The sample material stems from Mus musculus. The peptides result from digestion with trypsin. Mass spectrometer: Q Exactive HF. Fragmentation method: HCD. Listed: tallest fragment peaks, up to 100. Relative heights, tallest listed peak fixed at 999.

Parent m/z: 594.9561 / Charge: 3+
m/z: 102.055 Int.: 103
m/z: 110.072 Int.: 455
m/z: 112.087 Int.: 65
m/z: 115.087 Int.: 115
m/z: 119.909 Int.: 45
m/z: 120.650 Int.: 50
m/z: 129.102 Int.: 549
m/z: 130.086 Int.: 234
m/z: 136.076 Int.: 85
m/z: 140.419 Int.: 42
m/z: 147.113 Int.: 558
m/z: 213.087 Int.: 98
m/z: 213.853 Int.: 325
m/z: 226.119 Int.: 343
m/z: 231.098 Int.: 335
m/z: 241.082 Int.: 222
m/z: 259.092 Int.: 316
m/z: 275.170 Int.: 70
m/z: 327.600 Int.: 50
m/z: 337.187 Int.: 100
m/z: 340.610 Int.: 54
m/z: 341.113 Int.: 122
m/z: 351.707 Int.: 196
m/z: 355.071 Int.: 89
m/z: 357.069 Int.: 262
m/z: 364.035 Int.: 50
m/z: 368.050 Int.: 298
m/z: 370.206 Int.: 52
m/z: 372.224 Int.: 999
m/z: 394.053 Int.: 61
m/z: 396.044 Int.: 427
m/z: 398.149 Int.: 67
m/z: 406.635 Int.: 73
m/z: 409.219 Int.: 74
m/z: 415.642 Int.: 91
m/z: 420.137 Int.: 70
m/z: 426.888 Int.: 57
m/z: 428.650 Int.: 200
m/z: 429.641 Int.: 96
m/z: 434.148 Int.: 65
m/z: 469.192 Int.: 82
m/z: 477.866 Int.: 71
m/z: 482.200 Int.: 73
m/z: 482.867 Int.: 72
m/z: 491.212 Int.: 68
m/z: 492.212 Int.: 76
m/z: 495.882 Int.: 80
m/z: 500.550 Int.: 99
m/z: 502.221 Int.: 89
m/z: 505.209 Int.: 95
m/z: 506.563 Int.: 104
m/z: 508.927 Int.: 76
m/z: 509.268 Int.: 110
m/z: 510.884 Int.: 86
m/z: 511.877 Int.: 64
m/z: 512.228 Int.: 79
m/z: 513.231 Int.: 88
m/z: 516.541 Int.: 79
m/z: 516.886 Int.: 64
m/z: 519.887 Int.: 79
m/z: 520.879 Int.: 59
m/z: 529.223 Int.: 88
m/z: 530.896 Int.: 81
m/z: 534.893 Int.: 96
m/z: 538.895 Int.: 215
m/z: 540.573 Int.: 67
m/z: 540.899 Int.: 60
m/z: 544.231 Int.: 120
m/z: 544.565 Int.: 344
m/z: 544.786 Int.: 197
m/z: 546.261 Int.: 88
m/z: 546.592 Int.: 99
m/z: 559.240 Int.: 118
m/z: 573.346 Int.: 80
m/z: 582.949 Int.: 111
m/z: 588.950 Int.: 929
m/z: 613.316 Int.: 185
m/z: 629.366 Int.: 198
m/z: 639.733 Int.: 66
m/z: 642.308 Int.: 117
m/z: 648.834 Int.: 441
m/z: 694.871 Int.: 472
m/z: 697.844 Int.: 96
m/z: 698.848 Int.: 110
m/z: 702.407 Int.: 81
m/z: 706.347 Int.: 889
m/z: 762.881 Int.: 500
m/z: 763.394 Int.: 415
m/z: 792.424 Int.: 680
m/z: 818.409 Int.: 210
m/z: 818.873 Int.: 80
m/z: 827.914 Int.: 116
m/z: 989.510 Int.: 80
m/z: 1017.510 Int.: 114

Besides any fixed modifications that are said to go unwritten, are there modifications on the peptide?
No, none to report.

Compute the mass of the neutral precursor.
Result 1781.846 Da; calc: (m/z − 1.00728) × 3.

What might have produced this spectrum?
- EEIDAHRDDYHRVK - 99%

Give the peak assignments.
588.95: p-H2O^3+
706.35: y11^2+
147.11: y1
129.10: y1-H2O
762.88: y12^2+
110.07: imm(H)
648.83: y10^2+
231.10: a2
259.09: b2
130.09: y1-NH3
241.08: b2-H2O
818.41: y13-H2O^2+
544.79: y8^2+
351.71: y5^2+
613.32: y9^2+
102.06: a1
697.84: y11-NH3^2+
136.08: imm(Y)
469.19: b4-H2O
702.41: y5
818.87: b13^2+
508.93: y12^3+
409.22: y6^2+
112.09: imm(R-NH3)